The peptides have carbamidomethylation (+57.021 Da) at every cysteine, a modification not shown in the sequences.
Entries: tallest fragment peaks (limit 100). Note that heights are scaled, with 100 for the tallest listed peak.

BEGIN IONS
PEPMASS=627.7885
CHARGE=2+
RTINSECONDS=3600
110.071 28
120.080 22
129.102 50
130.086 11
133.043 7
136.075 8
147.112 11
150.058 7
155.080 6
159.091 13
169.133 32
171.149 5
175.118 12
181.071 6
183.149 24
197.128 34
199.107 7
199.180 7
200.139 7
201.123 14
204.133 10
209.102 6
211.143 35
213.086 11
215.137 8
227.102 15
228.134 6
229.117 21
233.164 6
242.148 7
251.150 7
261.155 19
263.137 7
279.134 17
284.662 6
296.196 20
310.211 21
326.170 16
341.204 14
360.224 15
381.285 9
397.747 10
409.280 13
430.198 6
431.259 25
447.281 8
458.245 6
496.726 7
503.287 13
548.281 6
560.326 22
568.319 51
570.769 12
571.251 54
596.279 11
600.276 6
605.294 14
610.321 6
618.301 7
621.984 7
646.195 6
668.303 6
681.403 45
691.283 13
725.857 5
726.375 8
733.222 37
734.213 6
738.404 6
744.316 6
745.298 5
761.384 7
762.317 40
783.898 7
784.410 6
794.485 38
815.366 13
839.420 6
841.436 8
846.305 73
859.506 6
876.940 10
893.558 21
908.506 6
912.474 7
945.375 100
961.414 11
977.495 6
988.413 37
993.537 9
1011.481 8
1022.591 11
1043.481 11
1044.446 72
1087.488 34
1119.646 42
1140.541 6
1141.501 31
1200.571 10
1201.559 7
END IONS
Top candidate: LPVVISQCGEM, carrying a sodium ion in place of a proton (+21.982 Da) at an undetermined site [0.90]
Neutral mass: 1253.562 Da
Assigned peaks: {"imm C(cam)": 133.043, "y1": 150.058, "a2": 183.149, "b2": 211.143, "internal PVV": 296.196, "b3": 310.211, "a4": 381.285, "b4": 409.280, "y5": 646.195, "y6": 733.222, "y7": 846.305, "y8": 945.375, "y9": 1044.446, "y10": 1141.501}

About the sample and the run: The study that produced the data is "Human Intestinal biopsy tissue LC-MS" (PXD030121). The sample was prepared from Homo sapiens. Protein digestion was performed with trypsin. The peptide ions were fragmented by HCD; the mass spectrometer was Orbitrap Exploris 480.